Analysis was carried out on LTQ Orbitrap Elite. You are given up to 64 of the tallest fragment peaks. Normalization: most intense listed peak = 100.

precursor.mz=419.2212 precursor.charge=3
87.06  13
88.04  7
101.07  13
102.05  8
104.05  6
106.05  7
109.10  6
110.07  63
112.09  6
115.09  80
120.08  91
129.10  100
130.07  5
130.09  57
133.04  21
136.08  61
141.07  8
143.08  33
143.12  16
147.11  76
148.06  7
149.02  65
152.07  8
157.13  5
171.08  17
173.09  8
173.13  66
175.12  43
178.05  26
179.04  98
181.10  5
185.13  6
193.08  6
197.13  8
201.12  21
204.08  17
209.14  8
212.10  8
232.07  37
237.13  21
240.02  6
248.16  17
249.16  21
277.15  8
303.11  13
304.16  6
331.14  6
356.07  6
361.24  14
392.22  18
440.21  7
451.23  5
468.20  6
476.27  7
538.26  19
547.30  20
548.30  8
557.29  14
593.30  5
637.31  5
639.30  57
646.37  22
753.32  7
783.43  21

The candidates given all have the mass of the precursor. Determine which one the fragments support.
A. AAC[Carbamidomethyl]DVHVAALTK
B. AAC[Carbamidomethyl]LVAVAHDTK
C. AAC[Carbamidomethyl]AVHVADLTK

The answer is C. Matched b and y ions per candidate: 7 for A, 5 for B and 11 for C.

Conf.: firm, 99%
Fragment assignments:
88.04  imm(D)
110.07  imm(H)
115.09  a(2)
129.10  y(1)-H2O
130.09  y(1)-NH3
133.04  imm(C(cam))
143.08  b(2)
147.11  y(1)
248.16  y(2)
303.11  b(3)
331.14  C[Carbamidomethyl]AV internal
361.24  y(3)
392.22  y(7)^2
468.20  C[Carbamidomethyl]AVH internal
476.27  y(4)
547.30  y(5)
548.30  y(5) isotope
557.29  y(10)^2
646.37  y(6)
783.43  y(7)